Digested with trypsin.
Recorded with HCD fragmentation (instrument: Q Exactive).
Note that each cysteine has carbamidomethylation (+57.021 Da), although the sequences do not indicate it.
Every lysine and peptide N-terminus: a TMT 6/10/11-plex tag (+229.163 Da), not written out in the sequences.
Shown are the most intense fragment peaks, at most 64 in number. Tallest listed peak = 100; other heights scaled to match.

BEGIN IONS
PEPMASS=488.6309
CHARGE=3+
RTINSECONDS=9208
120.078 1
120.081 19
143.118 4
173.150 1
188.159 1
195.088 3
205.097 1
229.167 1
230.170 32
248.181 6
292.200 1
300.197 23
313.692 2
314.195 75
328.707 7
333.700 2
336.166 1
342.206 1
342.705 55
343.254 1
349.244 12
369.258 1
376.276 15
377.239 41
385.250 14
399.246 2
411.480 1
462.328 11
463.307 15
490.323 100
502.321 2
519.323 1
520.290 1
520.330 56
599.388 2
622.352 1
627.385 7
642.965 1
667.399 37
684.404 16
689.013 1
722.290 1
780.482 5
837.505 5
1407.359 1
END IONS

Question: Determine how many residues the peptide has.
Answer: It contains 9 residues.

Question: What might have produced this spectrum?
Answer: FLHGLFGSK
Confidence: very high, 99%

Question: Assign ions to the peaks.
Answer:
  120.081 immonium F
  195.088 HG internal
  205.097 FG internal
  230.170 intact tag
  314.195 b3++
  333.700 b4-H2O++
  342.705 b4++
  349.244 a1+
  376.276 y1+
  377.239 b1+
  399.246 b5++
  462.328 a2+
  463.307 y2+
  490.323 b2+
  502.321 y3-H2O+
  520.330 y3+
  599.388 a3+
  627.385 b3+
  667.399 y4+
  684.404 b4+
  780.482 y5+
  837.505 y6+